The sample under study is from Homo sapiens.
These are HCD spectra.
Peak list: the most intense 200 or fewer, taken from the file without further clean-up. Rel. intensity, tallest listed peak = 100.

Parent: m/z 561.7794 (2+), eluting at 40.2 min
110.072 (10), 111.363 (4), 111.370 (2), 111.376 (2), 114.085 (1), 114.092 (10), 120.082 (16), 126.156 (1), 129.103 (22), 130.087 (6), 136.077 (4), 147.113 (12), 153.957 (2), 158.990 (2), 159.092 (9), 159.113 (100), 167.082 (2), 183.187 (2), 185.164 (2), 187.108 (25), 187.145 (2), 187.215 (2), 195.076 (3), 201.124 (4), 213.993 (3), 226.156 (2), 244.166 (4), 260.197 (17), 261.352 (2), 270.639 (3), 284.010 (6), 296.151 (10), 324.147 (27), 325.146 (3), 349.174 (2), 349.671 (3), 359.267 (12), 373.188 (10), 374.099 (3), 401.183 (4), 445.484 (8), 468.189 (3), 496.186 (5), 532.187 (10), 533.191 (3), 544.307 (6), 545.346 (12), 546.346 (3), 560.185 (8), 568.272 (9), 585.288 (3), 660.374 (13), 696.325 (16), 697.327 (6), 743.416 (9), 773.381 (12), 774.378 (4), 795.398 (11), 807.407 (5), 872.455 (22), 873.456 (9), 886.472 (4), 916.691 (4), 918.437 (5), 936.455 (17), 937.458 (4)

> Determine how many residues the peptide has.
9 amino acid residues.

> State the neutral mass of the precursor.
Neutral mass: 1121.544 Da; formula: (m/z − 1.00728) × 2.

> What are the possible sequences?
1. SVEM(+15.99)DWVLK, 99%

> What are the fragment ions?
129.103 y1-H2O | 130.087 y1-NH3 | 147.113 y1 | 159.092 W immonium | 159.113 a2 | 187.108 b2 | 260.197 y2 | 359.267 y3 | 401.183 internal-DWV | 545.346 y4 | 546.346 y4+i | 660.374 y5 | 807.407 y6 | 872.455 y7-CH4SO | 873.456 y7-CH4SO+i | 918.437 y7-H2O | 936.455 y7 | 937.458 y7+i